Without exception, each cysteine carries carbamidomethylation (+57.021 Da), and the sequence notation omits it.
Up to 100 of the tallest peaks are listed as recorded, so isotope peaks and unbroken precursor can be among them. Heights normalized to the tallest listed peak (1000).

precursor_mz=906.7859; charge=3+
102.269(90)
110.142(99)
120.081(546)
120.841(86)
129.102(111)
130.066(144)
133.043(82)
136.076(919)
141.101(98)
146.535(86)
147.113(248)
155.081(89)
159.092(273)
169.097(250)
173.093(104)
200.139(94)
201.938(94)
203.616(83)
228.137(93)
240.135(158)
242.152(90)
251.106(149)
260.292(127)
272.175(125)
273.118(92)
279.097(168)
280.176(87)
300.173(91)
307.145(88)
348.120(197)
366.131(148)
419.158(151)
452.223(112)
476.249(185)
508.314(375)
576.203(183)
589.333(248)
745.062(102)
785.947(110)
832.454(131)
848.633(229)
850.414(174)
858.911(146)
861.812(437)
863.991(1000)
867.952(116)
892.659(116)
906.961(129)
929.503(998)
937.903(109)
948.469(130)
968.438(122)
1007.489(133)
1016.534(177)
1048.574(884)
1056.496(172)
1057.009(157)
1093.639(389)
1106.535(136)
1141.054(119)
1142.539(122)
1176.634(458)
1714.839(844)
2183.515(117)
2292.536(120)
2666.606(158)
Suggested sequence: WLLQQYATPGTGGGGGGTSPSGVLGSGGAK (confidence 90%)
Modifications: none; Elemental formula: C118H184N34O40; Monoisotopic mass: 2717.3409 Da; Precursor mass error: -1.9 ppm; Bonds covered: 8 of 29; Protein's organism: Trypanosoma brucei; Order not shown by the fragments: W1-L2, L3-T8, P9-T18, S21-V23, G25-A29
Annotated peaks: y1-H2O at 129.102, imm. Y at 136.076, y1 at 147.113, imm. W at 159.092, y2-H2O at 200.139, a2 at 272.175, internal GTGG at 273.118, b2 at 300.173, y6 at 476.249, y7 at 589.333, y10 at 832.454, y11 at 929.503, y12 at 1016.534, y22 at 1714.839

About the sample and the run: The analysed material came from Trypanosoma brucei. BioID streptavidin enrichment; short SDS-PAGE single band, reduction, alkylation, in-gel trypsin digest; nanoLC C18 108 min gradient on Q Exactive, positive mode, top-12 data-dependent HCD. For digestion, trypsin was used. Measured on Q Exactive. The software merged each recognised isotope cluster into one peak at charge 1.